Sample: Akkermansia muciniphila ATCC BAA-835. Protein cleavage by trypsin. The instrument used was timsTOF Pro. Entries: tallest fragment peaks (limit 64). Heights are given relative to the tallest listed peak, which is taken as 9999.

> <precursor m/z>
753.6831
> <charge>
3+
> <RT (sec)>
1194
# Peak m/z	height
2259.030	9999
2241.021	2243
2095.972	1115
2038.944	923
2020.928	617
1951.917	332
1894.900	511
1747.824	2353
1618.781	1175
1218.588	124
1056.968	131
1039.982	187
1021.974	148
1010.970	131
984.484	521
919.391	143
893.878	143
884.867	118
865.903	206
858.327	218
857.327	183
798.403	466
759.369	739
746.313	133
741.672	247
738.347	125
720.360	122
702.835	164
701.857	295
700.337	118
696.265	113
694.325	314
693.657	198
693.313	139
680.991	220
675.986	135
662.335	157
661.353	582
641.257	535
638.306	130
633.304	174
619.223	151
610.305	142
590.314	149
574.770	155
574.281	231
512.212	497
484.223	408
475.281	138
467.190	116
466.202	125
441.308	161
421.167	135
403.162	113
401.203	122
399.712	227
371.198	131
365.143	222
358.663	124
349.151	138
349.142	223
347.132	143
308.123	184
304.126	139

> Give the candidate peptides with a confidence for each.
  YGSGFETDALAYWHADAGTVK	0.99

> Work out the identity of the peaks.
308.123 b3+
347.132 b4-H2O+
349.151 internal GSGF
365.143 b4+
399.712 y8++
401.203 internal TDAL
475.281 y5+
512.212 b5+
574.281 y10++
590.314 y6+
641.257 b6+
661.353 y7+
701.857 y13++
759.369 y14++
798.403 y8+
857.327 b8+
865.903 y16-NH3++
919.391 b17-H2O++
984.484 y9+
1010.970 y19-H2O++
1039.982 y20-NH3++
1056.968 b20++
1218.588 y11+
1618.781 y15+
1747.824 y16+
1894.900 y17+
1951.917 y18+
2020.928 y19-H2O+
2038.944 y19+
2095.972 y20+
2259.030 p+